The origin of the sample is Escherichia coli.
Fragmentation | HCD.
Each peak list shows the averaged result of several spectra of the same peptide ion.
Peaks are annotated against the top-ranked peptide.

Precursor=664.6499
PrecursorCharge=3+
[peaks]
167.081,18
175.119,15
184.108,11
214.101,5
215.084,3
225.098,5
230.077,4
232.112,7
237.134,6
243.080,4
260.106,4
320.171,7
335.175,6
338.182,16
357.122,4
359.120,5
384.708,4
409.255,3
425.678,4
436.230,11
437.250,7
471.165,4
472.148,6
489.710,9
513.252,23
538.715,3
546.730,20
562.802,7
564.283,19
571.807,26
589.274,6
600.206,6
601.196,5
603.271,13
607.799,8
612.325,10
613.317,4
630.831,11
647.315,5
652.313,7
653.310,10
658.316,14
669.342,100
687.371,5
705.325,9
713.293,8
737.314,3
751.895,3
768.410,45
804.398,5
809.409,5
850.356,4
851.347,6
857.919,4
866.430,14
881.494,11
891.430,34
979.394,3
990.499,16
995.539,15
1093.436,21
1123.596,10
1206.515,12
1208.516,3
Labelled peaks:
175.119  y1
513.252  y4
612.325  y5
669.342  y6
335.175  y6++
768.410  y7
384.708  y7++
881.494  y8
995.539  y9
1123.596  y10
630.831  y11++
687.371  y12++
751.895  y13++
809.409  y14++
260.106  b2
652.313  y6-NH3
857.919  y15-H2O++
243.080  b2-NH3
357.122  b3-H2O
472.148  b4-H2O
601.196  b5-H2O
979.394  b8-H2O
1093.436  b9-H2O
1206.515  b10-H2O
232.112  a2
613.317  y5 13C
Proposed peptide: QMN[+0.9840]DEIHQNLVGVSNHR (98%)
PTMs: deamidation on N3 | Elemental formula: C81H130N28O29S | Calculated monoisotopic mass: 1990.9279 Da | Matched intensity: 49% | Backbone bonds with an ion: 13 of 16 | From protein: Pyruvate formate-lyase 1-activating enzyme (pflA, P0A9N4)